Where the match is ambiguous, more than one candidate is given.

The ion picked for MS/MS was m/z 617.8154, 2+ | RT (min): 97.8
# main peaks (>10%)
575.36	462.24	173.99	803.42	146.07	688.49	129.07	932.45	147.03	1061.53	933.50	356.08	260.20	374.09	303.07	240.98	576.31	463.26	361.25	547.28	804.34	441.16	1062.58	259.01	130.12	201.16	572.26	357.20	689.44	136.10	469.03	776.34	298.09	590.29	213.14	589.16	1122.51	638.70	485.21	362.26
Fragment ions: 260.20: y2+ +LK | 361.25: y3+ +T | 462.24: y4+ +T | 575.36: y5+ +L | 688.49: y6+ +I | 803.42: y7+ +D | 932.45: y8+ +E | 1061.53: y9+ +E | 173.99: b1+ +[+42.0106]-M | 303.07: b2+ +E | 547.28: b4+ +ED | 129.07: y1-H2O+ | 146.07: a1+ | 463.26: y4+ isotope | 576.31: y5+ isotope | 689.44: y6+ isotope | 804.34: y7+ isotope | 1062.58: y9+ isotope
Peptide call: [+42.0106]-MEEDILTTLK (secure)
Share of listed intensity explained: 62% | Bonds covered: 8 of 9 | Residues whose order the peaks leave open: L9-K10

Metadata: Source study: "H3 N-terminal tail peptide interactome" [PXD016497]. Sampled organism(s): Xenopus laevis. Sample details: material: egg extract; extract: biotinylated H3.3 N-terminal tail peptide pull-down, streptavidin beads. The proteins underwent trypsin digestion. Setup: Orbitrap Fusion, HCD. Fragment masses are of low resolution, good to about 0.5 m/z.